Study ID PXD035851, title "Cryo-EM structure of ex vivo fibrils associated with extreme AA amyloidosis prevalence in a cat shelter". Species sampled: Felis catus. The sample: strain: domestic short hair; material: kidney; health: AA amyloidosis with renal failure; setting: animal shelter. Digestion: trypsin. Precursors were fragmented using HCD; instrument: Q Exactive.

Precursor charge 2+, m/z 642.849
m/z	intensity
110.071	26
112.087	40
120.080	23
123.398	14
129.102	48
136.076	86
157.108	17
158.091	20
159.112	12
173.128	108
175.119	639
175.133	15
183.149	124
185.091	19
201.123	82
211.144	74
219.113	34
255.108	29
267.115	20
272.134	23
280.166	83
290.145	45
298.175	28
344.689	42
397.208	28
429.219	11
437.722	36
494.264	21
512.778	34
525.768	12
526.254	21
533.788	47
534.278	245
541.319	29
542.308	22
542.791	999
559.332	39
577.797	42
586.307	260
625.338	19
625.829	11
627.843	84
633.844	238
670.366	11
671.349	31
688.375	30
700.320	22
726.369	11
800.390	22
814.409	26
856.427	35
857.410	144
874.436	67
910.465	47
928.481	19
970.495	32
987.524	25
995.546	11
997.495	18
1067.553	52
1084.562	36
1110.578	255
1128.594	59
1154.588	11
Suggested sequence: LSPLGEELRDR
How sure: secure
Molecular formula: C54H93N17O19; Monoisotopic mass: 1283.6834 Da; Matched intensity: 86%; Bond coverage: 8 of 10; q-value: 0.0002; Taxon: Felis catus; Residues the ladder does not order: G5-E6, L8-R9
Assigned peaks:
542.791	y9++
175.119	y1
586.307	y10++
1110.578	b10
534.278	y9-NH3++
633.844	prec-H2O++
857.410	y7-NH3
183.149	internal PL-CO
173.128	a2
280.166	b3-H2O
201.123	b2
211.144	internal PL
874.436	y7
1067.553	y9-NH3
533.788	y9-H2O++
290.145	y2
344.689	y5++
577.797	y10-NH3++
112.087	imm R-NH3
559.332	y4
437.722	y7++
1084.562	y9
856.427	y7-H2O
970.495	y8-NH3
671.349	y5-NH3
688.375	y5
541.319	y4-H2O
397.208	internal PLGE
298.175	b3
987.524	y8
272.134	y2-H2O
800.390	y6-NH3
542.308	y4-NH3
526.254	internal PLGEE
494.264	y8++
158.091	y1-NH3
185.091	internal SP
157.108	y1-H2O
726.369	b7
1154.588	y10-NH3
670.366	y5-H2O
429.219	y3-NH3
995.546	b9